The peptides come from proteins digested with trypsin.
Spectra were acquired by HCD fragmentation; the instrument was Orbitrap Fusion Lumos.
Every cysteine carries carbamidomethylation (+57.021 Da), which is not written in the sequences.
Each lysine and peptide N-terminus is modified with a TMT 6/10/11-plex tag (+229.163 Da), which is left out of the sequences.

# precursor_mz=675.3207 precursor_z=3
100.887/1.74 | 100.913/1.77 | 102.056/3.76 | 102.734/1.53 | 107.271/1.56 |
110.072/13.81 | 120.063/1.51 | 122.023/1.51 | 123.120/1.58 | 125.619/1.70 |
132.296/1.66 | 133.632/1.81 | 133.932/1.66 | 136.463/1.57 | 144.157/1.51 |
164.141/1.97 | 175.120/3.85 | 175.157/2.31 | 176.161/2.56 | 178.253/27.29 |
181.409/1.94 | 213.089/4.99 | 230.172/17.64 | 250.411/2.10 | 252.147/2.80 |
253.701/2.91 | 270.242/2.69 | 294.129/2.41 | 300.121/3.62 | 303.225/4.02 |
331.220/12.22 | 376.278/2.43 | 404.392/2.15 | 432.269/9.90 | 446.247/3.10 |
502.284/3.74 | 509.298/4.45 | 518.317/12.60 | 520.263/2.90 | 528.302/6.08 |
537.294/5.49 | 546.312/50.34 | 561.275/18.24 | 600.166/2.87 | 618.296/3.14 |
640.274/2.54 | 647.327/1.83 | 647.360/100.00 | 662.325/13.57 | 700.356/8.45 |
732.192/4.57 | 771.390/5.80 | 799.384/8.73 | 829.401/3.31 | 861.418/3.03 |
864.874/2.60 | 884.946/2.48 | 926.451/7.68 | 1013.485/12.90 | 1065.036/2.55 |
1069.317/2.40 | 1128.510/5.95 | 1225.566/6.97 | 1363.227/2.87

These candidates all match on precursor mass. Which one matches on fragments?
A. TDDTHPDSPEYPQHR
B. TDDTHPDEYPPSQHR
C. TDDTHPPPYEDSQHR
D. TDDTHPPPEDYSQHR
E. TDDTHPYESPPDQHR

Candidate A.

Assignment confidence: 99%
Peak identities: 175.12 is y1 | 537.29 is y4 | 700.36 is y5 | 829.40 is y6 | 926.45 is y7 | 1013.49 is y8 | 1128.51 is y9 | 1225.57 is y10 | 331.22 is b1 | 446.25 is b2 | 561.28 is b3 | 662.33 is b4 | 799.38 is b5 | 520.26 is y4-NH3 | 303.23 is a1 | 771.39 is a5 | 300.12 is PDS internal | 102.06 is immonium E | 110.07 is immonium H | 230.17 is intact tag